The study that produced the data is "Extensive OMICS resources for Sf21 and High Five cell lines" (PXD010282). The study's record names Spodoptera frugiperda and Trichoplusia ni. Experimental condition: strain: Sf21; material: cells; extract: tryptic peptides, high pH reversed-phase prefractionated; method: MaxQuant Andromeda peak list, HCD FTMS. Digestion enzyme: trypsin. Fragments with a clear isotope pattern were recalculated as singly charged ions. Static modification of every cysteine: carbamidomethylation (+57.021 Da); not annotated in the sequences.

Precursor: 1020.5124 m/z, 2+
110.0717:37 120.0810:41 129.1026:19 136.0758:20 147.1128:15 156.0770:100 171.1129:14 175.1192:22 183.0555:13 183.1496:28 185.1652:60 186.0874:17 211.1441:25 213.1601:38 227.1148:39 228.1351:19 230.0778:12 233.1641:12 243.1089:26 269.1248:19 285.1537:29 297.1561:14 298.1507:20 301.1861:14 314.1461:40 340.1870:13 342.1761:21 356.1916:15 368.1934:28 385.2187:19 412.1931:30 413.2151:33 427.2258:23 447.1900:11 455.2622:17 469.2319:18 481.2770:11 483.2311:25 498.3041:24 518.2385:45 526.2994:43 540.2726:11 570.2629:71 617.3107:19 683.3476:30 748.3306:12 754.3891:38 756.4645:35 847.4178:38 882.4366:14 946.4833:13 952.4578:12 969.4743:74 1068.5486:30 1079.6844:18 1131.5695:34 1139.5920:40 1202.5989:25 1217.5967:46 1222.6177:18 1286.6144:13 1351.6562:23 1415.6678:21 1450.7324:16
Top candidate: LVAGGGAVEM(+15.99)AVSQALSANAAH (99%)
PTMs: oxidation on M10
Precursor error: -0.2 ppm
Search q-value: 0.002
Protein's organism: Spodoptera frugiperda
Observed mass: 2039.010 Da
Peptide ends: one end was not made by the enzyme
Order taken from the database: L1-V2, A3-G6
Peak annotations: {"110.0717": "imm. H", "156.0770": "y1", "171.1129": "int. VA", "185.1652": "a2", "186.0874": "int. AN", "213.1601": "b2", "227.1148": "y2", "228.1351": "int. VAG", "243.1089": "int. AGGG", "285.1537": "int. VAGG", "298.1507": "y3", "412.1931": "y4", "447.1900": "int. AVEM(+15.99)", "455.2622": "b6", "483.2311": "y5", "498.3041": "a7", "526.2994": "b7", "570.2629": "y6", "683.3476": "y7", "754.3891": "y8", "882.4366": "y9", "952.4578": "y10-NH3", "969.4743": "y10", "1068.5486": "y11", "1139.5920": "y12", "1222.6177": "y13-CH4SO", "1286.6144": "y13", "1351.6562": "y14-CH4SO", "1415.6678": "y14", "1450.7324": "y15-CH4SO"}